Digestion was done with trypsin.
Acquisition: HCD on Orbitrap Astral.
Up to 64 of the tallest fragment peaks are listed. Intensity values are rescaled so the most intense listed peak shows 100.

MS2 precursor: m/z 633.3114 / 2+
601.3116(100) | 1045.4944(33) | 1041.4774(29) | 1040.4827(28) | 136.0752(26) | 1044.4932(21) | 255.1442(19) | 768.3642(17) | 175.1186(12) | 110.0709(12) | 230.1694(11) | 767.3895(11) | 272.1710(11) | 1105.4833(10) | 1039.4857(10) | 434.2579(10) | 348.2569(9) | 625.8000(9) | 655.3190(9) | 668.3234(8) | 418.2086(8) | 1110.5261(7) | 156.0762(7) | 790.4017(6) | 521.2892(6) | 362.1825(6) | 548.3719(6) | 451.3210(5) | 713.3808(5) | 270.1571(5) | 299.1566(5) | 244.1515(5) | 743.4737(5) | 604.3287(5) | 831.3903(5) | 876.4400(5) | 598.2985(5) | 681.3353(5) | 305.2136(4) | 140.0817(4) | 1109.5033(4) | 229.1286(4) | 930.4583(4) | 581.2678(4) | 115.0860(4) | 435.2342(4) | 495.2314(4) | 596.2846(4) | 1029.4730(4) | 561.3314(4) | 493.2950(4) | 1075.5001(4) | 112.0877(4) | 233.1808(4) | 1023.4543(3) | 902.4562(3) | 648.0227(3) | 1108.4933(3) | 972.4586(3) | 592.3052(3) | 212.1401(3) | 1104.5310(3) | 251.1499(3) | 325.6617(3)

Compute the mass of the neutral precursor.
Subtract 1.00728 from the m/z and multiply the result by 2: 1264.608 Da.

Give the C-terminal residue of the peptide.
Arginine, i.e. R.

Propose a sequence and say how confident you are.
[TMTpro]-ESM[Oxidation]YYPR
ID confidence: very high, 99%
Lower-ranked matches: -

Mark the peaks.
175.1186 is y1+, 272.1710 is y2+, 435.2342 is y3+, 598.2985 is y4+, 434.2579 is b1+, 521.2892 is b2+, 668.3234 is b3+, 831.3903 is b4+, 255.1442 is y2-NH3+, 418.2086 is y3-NH3+, 581.2678 is y4-NH3+, 681.3353 is y5-CH4SO+, 768.3642 is y6-CH4SO+, 604.3287 is b3-CH4SO+, 767.3895 is b4-CH4SO+, 930.4583 is b5-CH4SO+, 493.2950 is a2+, 601.3116 is precursor-CH4SO++, 112.0877 is R-NH3 immonium, 136.0752 is Y immonium, 305.2136 is cleaved tag

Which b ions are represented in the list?
b1, b2, b3 and b4.

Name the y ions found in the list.
y1, y2, y3 and y4.